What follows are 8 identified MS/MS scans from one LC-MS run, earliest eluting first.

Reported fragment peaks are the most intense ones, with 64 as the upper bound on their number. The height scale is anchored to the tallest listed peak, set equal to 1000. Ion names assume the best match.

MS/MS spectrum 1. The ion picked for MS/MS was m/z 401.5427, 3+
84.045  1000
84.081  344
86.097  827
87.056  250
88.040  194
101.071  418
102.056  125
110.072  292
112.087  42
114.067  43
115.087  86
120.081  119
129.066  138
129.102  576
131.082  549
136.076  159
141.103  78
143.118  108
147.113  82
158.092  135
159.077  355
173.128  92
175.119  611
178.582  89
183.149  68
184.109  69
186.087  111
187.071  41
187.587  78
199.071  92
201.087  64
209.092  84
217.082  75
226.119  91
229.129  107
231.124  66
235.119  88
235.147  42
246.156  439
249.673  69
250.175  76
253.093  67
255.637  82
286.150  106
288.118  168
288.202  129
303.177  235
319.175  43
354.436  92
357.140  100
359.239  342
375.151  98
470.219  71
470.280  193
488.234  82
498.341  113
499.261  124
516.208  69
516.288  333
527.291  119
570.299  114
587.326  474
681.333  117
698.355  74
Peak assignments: {"Imm-E-H2O": 84.045, "Imm-L/I": 86.097, "Imm-N": 87.056, "Imm-Q": 101.071, "Imm-E": 102.056, "Imm-R-NH3": 112.087, "a2": 131.082, "y1-NH3": 158.092, "b2": 159.077, "y1": 175.119, "y2-NH3": 286.150, "b3": 288.118, "y2": 303.177, "b4-H2O": 357.140, "b4": 375.151, "b5-H2O": 470.219, "b5": 488.234, "y4-NH3": 499.261, "y4": 516.288, "y5-NH3": 570.299, "y5": 587.326, "y6-NH3": 698.355}
Proposed peptide: SAESLQANVQR
Conf.: 99%
Runners-up: none
Formula: C48H83N17O19; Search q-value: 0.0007; Protein's organism: Nematostella vectensis

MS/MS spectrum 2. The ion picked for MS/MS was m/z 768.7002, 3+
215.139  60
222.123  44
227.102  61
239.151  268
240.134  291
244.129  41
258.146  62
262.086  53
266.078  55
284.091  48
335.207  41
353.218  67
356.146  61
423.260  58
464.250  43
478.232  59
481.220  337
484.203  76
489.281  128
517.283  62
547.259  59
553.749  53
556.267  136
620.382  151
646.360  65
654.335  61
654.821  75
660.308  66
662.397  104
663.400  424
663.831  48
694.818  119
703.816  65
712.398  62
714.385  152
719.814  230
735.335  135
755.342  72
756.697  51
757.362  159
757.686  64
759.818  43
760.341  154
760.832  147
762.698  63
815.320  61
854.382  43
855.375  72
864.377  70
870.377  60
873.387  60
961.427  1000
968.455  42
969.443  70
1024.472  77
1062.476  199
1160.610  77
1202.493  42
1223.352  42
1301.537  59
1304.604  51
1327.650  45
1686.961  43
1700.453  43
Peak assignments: {"int LT": 215.139, "int PE": 227.102, "b2-H2O": 239.151, "b2-NH3": 240.134, "int DK": 244.129, "y2-H2O": 258.146, "b3-NH3": 353.218, "int PEE": 356.146, "y4": 478.232, "y8++": 481.220, "int PEEQ": 484.203, "b9-H2O++": 556.267, "b11-NH3++": 663.831, "y6": 735.335, "parent-H2O+++": 762.698, "b7-H2O": 854.382, "b7-NH3": 855.375, "y7": 864.377, "y8": 961.427, "y17++": 1024.472, "y9": 1062.476, "y11": 1304.604}
Proposed peptide: QKLEEEDKELTPEEQMAEK
Conf.: 90%
Runners-up: none
Formula: C96H158N24O39S; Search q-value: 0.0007; Protein's organism: Nematostella vectensis

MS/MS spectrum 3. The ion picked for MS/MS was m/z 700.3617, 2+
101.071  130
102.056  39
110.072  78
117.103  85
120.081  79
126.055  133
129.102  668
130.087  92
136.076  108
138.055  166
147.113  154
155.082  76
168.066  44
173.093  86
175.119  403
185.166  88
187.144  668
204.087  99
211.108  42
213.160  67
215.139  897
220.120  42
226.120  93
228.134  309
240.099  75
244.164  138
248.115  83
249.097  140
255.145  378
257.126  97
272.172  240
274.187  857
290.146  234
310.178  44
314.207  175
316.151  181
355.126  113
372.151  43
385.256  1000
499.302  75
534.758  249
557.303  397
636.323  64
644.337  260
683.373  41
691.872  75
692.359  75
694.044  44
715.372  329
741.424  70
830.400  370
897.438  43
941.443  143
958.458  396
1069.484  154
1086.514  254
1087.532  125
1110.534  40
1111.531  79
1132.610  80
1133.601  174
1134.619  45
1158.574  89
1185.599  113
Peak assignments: {"Imm-Q": 101.071, "y1": 175.119, "int LV-CO": 185.166, "a2": 187.144, "int LV": 213.160, "b2": 215.139, "int VQ": 228.134, "int QQ": 257.126, "y2": 274.187, "b3": 314.207, "int QQD": 372.151, "y10-H2O++": 534.758, "y5": 557.303, "y6": 644.337, "y7": 715.372, "y8": 830.400, "y9": 958.458, "y10-NH3": 1069.484, "y10": 1086.514}
Proposed peptide: TLVQQDASPADVR
Conf.: 99%
Runners-up: none
Formula: C58H98N18O22; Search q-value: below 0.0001

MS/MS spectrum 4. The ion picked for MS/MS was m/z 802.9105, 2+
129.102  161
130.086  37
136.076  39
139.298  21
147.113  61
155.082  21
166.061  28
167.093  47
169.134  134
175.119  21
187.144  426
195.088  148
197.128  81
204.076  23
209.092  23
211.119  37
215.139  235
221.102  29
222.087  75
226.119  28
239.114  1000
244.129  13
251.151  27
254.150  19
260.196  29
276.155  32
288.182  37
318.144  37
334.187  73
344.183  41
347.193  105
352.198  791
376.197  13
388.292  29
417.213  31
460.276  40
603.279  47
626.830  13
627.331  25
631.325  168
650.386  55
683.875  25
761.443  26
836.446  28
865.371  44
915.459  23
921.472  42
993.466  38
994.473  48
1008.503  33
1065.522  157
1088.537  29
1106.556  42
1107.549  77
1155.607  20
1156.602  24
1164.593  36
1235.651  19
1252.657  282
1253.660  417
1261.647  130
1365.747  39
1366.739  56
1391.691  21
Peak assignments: {"y1-H2O": 129.102, "y1-NH3": 130.086, "y1": 147.113, "a2": 187.144, "b2-H2O": 197.128, "b2": 215.139, "int VGS-H2O": 226.119, "int VGS": 244.129, "int PVG": 254.150, "y2": 276.155, "b3": 344.183, "y3": 347.193, "y4": 460.276, "y12++": 631.325, "y7": 761.443, "y8": 921.472, "y9": 1008.503, "y10": 1065.522, "y11": 1164.593, "y12": 1261.647}
Proposed peptide: TIEPVGSC[Carbamidomethyl]STLIAEK
Conf.: 99%
Runners-up: none
Formula: C68H117N17O25S; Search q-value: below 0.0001; Protein's organism: Nematostella vectensis
Probably mixed in: THLPGYVADFDKIK/2 at m/z 802.42, with b2 239.114, y2 260.196, b3 352.198, y3 388.292, y5 650.386, y7 836.446, y10 1155.607, y11 1252.657, y12 1365.747

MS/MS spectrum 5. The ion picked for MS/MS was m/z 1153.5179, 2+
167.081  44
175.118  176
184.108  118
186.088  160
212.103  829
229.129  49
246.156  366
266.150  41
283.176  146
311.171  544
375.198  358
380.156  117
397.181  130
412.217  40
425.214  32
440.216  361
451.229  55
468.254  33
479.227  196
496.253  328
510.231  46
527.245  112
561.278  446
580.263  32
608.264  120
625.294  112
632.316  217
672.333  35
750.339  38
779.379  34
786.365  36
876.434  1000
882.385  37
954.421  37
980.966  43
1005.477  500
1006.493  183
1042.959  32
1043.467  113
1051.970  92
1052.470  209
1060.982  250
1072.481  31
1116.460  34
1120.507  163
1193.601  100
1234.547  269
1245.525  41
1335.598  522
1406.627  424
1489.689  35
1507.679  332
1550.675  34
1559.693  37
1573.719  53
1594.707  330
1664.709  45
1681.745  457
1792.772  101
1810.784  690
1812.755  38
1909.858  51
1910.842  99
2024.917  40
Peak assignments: {"y1": 175.118, "int NP-CO": 184.108, "b2": 186.088, "int NP": 212.103, "y2-NH3": 229.129, "y2": 246.156, "int PNV": 311.171, "y3": 375.198, "b4-NH3": 380.156, "b4": 397.181, "int NPNV": 425.214, "int PNVE": 440.216, "a5": 468.254, "b5-NH3": 479.227, "b5": 496.253, "int PNVES": 527.245, "y4": 561.278, "b6-NH3": 608.264, "b6": 625.294, "y5": 632.316, "y6": 779.379, "y7": 876.434, "b9-H2O": 882.385, "b10-NH3": 954.421, "y8": 1005.477, "y19-H2O++": 1051.970, "y19-NH3++": 1052.470, "y19++": 1060.982, "b11": 1072.481, "y9": 1120.507, "y10": 1234.547, "y11": 1335.598, "y12": 1406.627, "y13": 1507.679, "y14": 1594.707, "y15-NH3": 1664.709, "y15": 1681.745, "y16-H2O": 1792.772, "y16": 1810.784, "y17": 1909.858}
Proposed peptide: ANPNVESSTATNDEPFAWEAR
Conf.: 99%
Runners-up: none
Formula: C98H144N28O37; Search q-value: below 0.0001; Protein's organism: Nematostella vectensis

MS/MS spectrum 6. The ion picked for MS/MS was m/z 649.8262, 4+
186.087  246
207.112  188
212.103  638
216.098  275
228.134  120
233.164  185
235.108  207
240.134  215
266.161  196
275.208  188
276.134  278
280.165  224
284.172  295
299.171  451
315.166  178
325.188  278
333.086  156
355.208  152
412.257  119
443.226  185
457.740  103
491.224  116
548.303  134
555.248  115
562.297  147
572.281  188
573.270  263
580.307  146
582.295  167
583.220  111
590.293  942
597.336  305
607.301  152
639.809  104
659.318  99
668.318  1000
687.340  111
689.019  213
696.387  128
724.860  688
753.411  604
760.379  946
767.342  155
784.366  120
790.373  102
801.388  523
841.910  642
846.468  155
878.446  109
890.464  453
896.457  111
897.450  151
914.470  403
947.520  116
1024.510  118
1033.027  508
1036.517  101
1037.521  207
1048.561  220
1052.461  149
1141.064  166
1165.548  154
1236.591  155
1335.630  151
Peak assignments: {"int YA-CO": 207.112, "int PN": 212.103, "int TN": 216.098, "int NI": 228.134, "int YA": 235.108, "y2-H2O": 266.161, "b2": 276.134, "y2": 284.172, "int TNV": 315.166, "int PNI": 325.188, "int GDC[Carbamidomethyl]": 333.086, "y3": 355.208, "int QTNV": 443.226, "b4": 491.224, "a5": 562.297, "b5-H2O": 572.281, "b5-NH3": 573.270, "y10++": 582.295, "b5": 590.293, "y11++": 639.809, "y12-H2O++": 659.318, "y12++": 668.318, "b6": 687.340, "y6": 696.387, "y13++": 724.860, "y7": 753.411, "y14++": 760.379, "b7-NH3": 784.366, "b7": 801.388, "y15++": 841.910, "y8": 890.464, "b8-H2O": 896.457, "b8-NH3": 897.450, "b8": 914.470, "y12": 1335.630}
Proposed peptide: FQTNVPNIYAIGDC[Carbamidomethyl]IHGPMLAHK
Conf.: 99%
Runners-up: none
Formula: C116H178N32O32S2; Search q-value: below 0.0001; Protein's organism: Nematostella vectensis

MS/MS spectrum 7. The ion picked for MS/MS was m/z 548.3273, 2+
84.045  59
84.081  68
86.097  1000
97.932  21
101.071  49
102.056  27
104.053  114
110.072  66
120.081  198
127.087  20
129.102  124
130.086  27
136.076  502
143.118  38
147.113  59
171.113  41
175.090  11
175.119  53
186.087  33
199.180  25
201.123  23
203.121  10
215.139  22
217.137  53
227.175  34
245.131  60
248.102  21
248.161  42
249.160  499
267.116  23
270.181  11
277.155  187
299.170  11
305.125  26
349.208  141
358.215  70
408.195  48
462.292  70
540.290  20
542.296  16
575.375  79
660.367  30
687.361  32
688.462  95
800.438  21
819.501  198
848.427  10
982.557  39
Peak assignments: {"Imm-K-NH3": 84.081, "Imm-L/I": 86.097, "Imm-M": 104.053, "y1-H2O": 129.102, "y1-NH3": 130.086, "Imm-Y": 136.076, "y1": 147.113, "int LL-CO": 199.180, "int IT": 215.139, "int ML-CO": 217.137, "int LL": 227.175, "int ML": 245.131, "y2": 248.161, "a2": 249.160, "b2": 277.155, "y3": 349.208, "int MLL": 358.215, "b3": 408.195, "y4": 462.292, "y5": 575.375, "y6": 688.462, "y7": 819.501, "y8": 982.557}
Proposed peptide: LYMLLITTK
Conf.: 99%
Runners-up: none
Formula: C52H90N10O13S; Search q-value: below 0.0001

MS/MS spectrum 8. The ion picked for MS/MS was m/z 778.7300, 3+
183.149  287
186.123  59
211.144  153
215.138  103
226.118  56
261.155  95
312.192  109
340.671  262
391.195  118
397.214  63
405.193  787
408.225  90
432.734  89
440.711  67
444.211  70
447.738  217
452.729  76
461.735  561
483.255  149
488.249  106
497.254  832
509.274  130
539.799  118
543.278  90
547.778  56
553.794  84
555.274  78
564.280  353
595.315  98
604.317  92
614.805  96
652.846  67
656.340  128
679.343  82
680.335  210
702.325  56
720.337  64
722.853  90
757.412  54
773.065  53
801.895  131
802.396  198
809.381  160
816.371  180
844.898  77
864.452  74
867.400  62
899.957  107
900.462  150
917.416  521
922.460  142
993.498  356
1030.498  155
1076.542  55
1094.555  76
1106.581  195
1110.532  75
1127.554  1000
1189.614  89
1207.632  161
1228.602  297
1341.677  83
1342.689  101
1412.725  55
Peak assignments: {"int PI-CO": 183.149, "int GK": 186.123, "int PI": 211.144, "int IT": 215.138, "y2": 261.155, "int ITP": 312.192, "b6++": 340.671, "y3-NH3": 391.195, "b7++": 405.193, "y3": 408.225, "b4": 444.211, "b8-H2O++": 452.729, "b8++": 461.735, "b9-H2O++": 488.249, "b9++": 497.254, "y4": 509.274, "b5": 543.278, "b10++": 553.794, "y9-H2O++": 555.274, "y9++": 564.280, "b11-H2O++": 595.315, "b11++": 604.317, "y10++": 614.805, "b12++": 652.846, "y5": 656.340, "b6": 680.335, "int PITC[Carbamidomethyl]FT": 720.337, "b7": 809.381, "y6": 816.371, "y7": 917.416, "b8": 922.460, "b9": 993.498, "y8": 1030.498, "b10": 1106.581, "y9-NH3": 1110.532, "y9": 1127.554, "b11-H2O": 1189.614, "b11": 1207.632, "y10": 1228.602, "y11": 1341.677, "y11 iso1": 1342.689, "y12": 1412.725}
Proposed peptide: [Acetyl]-SGKEVHELAITPITC[Carbamidomethyl]FTFNK
Conf.: 99%
Runners-up: none
Formula: C105H164N26O32S; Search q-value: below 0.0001; Protein's organism: Nematostella vectensis

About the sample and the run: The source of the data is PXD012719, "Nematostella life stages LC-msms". The biological material was derived from Nematostella vectensis. Proteolytic enzyme: trypsin. Measured on Q Exactive (HCD).